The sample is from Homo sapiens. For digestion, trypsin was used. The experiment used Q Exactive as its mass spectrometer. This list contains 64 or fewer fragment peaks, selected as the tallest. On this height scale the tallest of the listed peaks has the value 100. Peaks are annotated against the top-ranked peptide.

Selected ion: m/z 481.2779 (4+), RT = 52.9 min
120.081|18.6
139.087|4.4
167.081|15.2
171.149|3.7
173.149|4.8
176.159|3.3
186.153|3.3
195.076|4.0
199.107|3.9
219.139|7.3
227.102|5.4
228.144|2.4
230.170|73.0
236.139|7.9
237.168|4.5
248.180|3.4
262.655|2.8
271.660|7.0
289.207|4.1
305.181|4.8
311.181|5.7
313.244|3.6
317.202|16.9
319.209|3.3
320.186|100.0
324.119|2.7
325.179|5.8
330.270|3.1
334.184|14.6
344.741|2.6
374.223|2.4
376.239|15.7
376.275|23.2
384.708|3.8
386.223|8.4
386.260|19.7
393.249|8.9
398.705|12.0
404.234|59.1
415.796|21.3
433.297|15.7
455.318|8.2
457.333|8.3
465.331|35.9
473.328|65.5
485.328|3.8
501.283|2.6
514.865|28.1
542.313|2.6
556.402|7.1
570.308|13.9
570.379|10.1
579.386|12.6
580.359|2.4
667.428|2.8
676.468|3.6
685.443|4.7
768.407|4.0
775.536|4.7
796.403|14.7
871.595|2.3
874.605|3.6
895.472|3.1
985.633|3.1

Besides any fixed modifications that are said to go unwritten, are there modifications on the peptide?
Yes, it is modified: a TMT 6/10/11-plex tag on the N-terminus, phosphorylation on S4, a TMT 6/10/11-plex tag on K9 and a TMT 6/10/11-plex tag on K11.

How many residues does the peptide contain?
11 residues.

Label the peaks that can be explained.
y1+	376.275
y2+	473.328
y2++	237.168
y3++	415.796
y4++	465.331
y5++	514.865
y6++	579.386
b1+	317.202
b2+	404.234
b3+	501.283
y2-H2O+	455.318
y6-H2O++	570.379
b2-H2O+	386.223
b4-H3PO4+	570.308
b6-H3PO4+	796.403
b7-H3PO4+	895.472
a1+	289.207
a2+	376.239
PE-CO internal	199.107
PE internal	227.102
VK(tmt) internal	457.333
VVK(tmt) internal	556.402
EVVK(tmt) internal	685.443
intact tag	230.170

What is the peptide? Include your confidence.
(tmt)-SSPS(ph)PEVVK(tmt)PK(tmt), probability 0.99

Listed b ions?
b1, b2 and b3.